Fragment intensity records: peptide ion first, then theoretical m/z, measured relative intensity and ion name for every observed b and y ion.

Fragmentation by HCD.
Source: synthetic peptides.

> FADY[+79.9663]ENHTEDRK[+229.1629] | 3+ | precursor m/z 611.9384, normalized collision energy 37
(808.35 100) = y10^2
(843.87 61) = y11^2
(564.80 60) = y7^2
(750.84 58) = y9^2
(507.78 52) = y6^2
(629.32 40) = y8^2
(439.25 33) = y5^2
(219.11 30) = b2
(324.21 28) = y3^2
(532.38 24) = y2
(266.69 20) = y2^2
(376.28 20) = y1
(334.14 16) = b3
(388.73 9) = y4^2
(647.40 6) = y3
(877.49 5) = y5
(776.45 3) = y4

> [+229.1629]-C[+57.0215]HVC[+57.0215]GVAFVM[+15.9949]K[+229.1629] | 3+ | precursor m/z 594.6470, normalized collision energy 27
(507.25 100) = b7^2
(471.73 58) = b6^2
(422.19 49) = b5^2
(523.31 46) = y2
(622.38 27) = y3
(580.78 22) = b8^2
(376.28 21) = y1
(769.45 21) = y4
(840.49 17) = y5
(393.68 16) = b4^2
(527.26 15) = b2
(311.69 14) = y3^2
(626.33 13) = b3
(942.45 9) = b6
(1013.49 9) = b7
(385.23 7) = y4^2
(313.67 5) = b3^2
(630.31 5) = b9^2
(264.13 4) = b2^2
(420.75 4) = y5^2
(843.38 4) = b5
(262.16 3) = y2^2
(996.57 3) = y7
(390.20 2) = b1
(786.36 2) = b4
(1160.55 2) = b8
(628.34 1) = y9^2
(703.83 1) = b10^2

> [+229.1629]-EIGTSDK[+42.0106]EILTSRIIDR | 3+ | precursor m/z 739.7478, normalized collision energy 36
(175.12 100) = y1
(693.41 49) = y11^2
(1022.06 42) = b16^2
(832.42 40) = b6
(359.21 39) = b1
(1131.57 25) = b8
(543.84 22) = y9^2
(930.02 16) = y16^2
(472.30 14) = b2
(529.32 11) = b3
(1002.53 11) = b7
(630.37 10) = b4
(873.47 9) = y15^2
(516.31 7) = y4
(851.46 7) = b13^2
(717.40 6) = b5
(403.23 5) = y3
(487.29 5) = y8^2
(908.01 5) = b14^2

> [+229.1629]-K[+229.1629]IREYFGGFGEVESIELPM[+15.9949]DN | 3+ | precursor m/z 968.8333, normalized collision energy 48
(871.99 100) = b11^2
(492.18 48) = y4
(807.46 46) = b10^2
(395.12 36) = y3
(587.43 36) = b1
(705.42 29) = b8^2
(248.09 26) = y2
(133.06 24) = y1
(778.95 17) = b9^2
(986.04 14) = b13^2
(921.52 13) = b12^2
(493.33 11) = b4^2
(676.91 10) = b7^2
(700.51 10) = b2
(428.81 9) = b3^2
(574.86 7) = b5^2
(294.22 3) = b1^2
(648.40 3) = b6^2
(856.61 3) = b3
(1029.56 2) = b14^2
(1352.81 2) = b7
(1409.83 2) = b8

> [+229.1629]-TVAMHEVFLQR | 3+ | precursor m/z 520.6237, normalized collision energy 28
(449.74 100) = b6^2
(632.36 83) = b4
(385.22 63) = b5^2
(662.40 59) = y5
(791.44 59) = y6
(563.33 46) = y4
(499.27 36) = b7^2
(464.75 34) = y7^2
(501.32 32) = b3
(416.26 12) = y3
(572.80 12) = b8^2
(175.12 8) = y1
(928.50 7) = y7
(303.18 5) = y2
(629.35 5) = b9^2
(430.29 3) = b2
(769.42 3) = b5
(530.27 2) = y8^2
(693.38 2) = b10^2

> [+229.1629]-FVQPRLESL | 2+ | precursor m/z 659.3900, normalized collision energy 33
(604.37 100) = b3
(550.33 73) = b7^2
(377.24 51) = b1
(429.26 40) = b5^2
(476.31 29) = b2
(593.84 29) = b8^2
(219.13 28) = y2
(941.54 26) = y8
(714.41 25) = y6
(842.47 13) = y7
(132.10 8) = y1
(485.81 6) = b6^2
(348.18 5) = y3
(461.26 3) = y4
(617.36 2) = y5

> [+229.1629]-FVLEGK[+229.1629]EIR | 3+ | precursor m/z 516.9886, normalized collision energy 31
(631.38 100) = b7^2
(288.20 57) = y2
(416.27 23) = y5^2
(175.12 21) = y1
(687.92 20) = b8^2
(566.86 11) = b6^2
(718.43 11) = b4
(476.31 9) = b2
(586.86 8) = y8^2
(377.24 6) = b1
(589.39 6) = b3
(537.33 3) = y7^2
(831.52 1) = y5

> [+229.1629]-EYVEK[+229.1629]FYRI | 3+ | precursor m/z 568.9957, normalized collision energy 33
(554.33 100) = b5^2
(627.86 100) = b6^2
(709.39 50) = b7^2